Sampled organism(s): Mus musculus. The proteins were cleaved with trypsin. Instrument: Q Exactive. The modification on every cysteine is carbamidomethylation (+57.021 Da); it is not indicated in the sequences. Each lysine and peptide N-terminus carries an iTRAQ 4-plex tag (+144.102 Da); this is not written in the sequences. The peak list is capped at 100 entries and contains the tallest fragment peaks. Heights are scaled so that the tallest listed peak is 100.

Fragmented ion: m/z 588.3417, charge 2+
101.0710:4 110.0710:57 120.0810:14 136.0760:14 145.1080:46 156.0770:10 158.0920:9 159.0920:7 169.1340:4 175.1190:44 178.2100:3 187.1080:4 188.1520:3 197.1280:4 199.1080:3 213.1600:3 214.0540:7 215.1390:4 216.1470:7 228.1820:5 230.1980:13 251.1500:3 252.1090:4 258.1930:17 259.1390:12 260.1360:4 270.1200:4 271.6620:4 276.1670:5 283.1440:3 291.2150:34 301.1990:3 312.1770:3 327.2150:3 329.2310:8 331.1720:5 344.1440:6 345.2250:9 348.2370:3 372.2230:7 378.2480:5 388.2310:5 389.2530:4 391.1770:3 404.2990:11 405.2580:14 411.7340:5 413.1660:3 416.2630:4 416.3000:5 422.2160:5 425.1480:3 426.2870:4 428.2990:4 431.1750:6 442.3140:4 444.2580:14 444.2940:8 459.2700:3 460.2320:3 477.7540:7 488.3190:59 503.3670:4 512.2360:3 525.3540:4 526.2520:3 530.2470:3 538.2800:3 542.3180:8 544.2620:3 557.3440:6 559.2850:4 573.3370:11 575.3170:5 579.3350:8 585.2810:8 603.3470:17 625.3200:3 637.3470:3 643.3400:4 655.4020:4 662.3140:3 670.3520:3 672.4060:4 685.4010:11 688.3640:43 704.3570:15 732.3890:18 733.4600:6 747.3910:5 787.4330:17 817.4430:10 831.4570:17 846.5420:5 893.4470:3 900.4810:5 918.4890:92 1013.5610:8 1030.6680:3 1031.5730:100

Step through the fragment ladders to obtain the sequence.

The neutral mass of the precursor (m/z 588.3417, 2+) is 1174.669 Da.

Series: y; read from: C-terminus; start: water plus a proton (19.018):
y1 175.1190: +156.1012 = R
y2 276.1670: +101.0480 = T
y3 389.2530: +113.0860 = L/I
y4 488.3190: +99.0660 = V
y5 603.3470: +115.0280 = D
y6 732.3890: +129.0420 = E
y7 831.4570: +99.0680 = V
y8 918.4890: +87.0320 = S
Intact peptide (MH+) less the final y ion: 257.19 = L/I with the terminal +144.10

Take a proton (1.007) as the start and read the b series from the N-terminus:
b1 258.1930: +257.1857 = L/I with the terminal +144.10
b2 345.2250: +87.0320 = S
b3 444.2940: +99.0690 = V
b4 573.3370: +129.0430 = E
b5 688.3640: +115.0270 = D
b6 787.4330: +99.0690 = V
Taking water and the last b ion from MH+ leaves 370.23 = a gap of unknown composition

The matching sequence is LSVEDVLTR, which has a calculated mass of 1174.668 Da. The mass differences alone cannot distinguish L from I.

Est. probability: 0.99
What each peak is: 918.4890 y8; 488.3190 y4; 145.1080 whole tag; 175.1190 y1; 688.3640 b5; 732.3890 y6; 787.4330 b6; 258.1930 b1; 603.3470 y5; 831.4570 y7; 230.1980 a1; 259.1390 y2-NH3; 573.3370 b4; 345.2250 b2; 158.0920 y1-NH3; 444.2940 b3; 579.3350 precursor-H2O^2; 372.2230 y3-NH3; 344.1440 internal VED; 431.1750 internal SVED; 276.1670 y2; 900.4810 y8-H2O; 416.3000 a3; 389.2530 y3; 215.1390 internal LT; 426.2870 b3-H2O; 187.1080 internal SV; 197.1280 internal LT-H2O; 327.2150 b2-H2O; 213.1600 internal VL; 670.3520 b5-H2O